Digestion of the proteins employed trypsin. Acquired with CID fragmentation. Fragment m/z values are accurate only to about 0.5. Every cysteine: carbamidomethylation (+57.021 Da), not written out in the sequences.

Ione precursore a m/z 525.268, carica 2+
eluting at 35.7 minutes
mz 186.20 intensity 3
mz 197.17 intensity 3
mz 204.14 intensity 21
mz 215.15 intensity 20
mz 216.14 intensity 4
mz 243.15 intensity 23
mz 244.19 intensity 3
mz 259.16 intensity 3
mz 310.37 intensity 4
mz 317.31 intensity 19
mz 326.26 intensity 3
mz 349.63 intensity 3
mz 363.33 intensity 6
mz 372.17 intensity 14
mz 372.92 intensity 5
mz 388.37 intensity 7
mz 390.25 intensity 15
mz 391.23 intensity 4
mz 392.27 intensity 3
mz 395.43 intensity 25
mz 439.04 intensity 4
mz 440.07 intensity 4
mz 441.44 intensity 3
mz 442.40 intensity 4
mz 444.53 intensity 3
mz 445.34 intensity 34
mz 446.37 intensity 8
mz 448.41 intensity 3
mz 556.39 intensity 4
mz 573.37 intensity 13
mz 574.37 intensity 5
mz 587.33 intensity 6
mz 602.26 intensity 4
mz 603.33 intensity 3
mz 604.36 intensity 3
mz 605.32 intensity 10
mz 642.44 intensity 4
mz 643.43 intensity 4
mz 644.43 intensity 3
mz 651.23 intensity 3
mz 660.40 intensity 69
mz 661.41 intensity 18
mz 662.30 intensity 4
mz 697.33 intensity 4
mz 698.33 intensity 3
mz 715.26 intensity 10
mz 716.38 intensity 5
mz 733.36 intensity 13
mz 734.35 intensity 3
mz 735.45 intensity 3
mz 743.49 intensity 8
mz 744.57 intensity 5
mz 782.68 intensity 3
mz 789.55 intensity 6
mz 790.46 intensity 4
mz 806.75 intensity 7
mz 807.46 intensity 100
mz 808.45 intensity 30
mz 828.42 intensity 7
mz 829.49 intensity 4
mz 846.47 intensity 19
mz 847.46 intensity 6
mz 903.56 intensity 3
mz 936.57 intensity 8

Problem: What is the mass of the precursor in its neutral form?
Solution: 1048.521 Da = 2 × (m/z − 1.00728).

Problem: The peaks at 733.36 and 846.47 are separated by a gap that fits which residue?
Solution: That is a gap of 113.11, so it matches leucine or isoleucine (L/I) (residue mass 113.08).

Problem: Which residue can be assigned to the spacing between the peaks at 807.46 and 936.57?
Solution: The two peaks differ by 129.11; this matches glutamate (E), residue mass 129.04.

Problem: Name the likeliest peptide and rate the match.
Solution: LEM[+15.9949]SQGAIGK
P(correct): 0.99

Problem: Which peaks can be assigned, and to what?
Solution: 186.20: y2-H2O; 204.14: y2; 215.15: a2; 243.15: b2; 317.31: y3; 372.17: b3-H2O; 388.37: y4; 390.25: b3; 391.23: b3 isotope; 395.43: y8-H2O++; 445.34: y5; 446.37: y5 isotope; 556.39: y6-NH3; 573.37: y6; 574.37: y6 isotope; 587.33: b5-H2O; 605.32: b5; 642.44: y7-H2O; 660.40: y7; 661.41: y7 isotope; 733.36: b7; 734.35: b7 isotope; 789.55: y8-H2O; 807.46: y8; 808.45: y8 isotope; 828.42: b8-H2O; 846.47: b8; 847.46: b8 isotope; 903.56: b9; 936.57: y9

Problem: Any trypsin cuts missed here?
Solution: Count: 0.

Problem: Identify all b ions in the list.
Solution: b2, b3, b5, b7, b8 and b9.